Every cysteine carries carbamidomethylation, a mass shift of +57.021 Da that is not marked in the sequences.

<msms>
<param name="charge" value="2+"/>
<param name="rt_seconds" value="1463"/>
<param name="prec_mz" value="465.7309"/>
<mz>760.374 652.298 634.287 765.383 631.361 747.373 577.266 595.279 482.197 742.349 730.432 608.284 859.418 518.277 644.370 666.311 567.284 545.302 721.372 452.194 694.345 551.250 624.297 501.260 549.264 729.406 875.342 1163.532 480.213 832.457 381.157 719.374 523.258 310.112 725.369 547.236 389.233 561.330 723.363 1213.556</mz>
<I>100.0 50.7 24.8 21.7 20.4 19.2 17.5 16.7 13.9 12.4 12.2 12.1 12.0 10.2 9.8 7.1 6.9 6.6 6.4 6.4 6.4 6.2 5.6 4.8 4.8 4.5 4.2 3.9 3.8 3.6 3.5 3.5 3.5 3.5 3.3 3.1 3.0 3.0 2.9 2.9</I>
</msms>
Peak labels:
- 859.418: y(8)
- 480.213: b(5)
- 551.250: b(6)
- 652.298: b(7)
- 765.383: b(8)
- 742.349: y(7)-H2O
- 634.287: b(7)-H2O
- 747.373: b(8)-H2O
- 523.258: a(6)
- 310.112: internal GDH
Candidate sequences: {"AVGDHATLF": "99%"}
Formula: C42H63N11O13
Calculated mass: 929.4607 Da
Precursor mass error: -14.4 ppm
Intensity explained: 34%
Bonds covered: 5 of 8
Species: Periconia digitata

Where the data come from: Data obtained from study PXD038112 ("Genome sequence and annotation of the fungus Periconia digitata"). Taxon: Periconia digitata. The sample: strain: Y3 (CNCM I-4278); material: mycelium. enzyme=trypsin. Analysis was carried out on timsTOF Pro.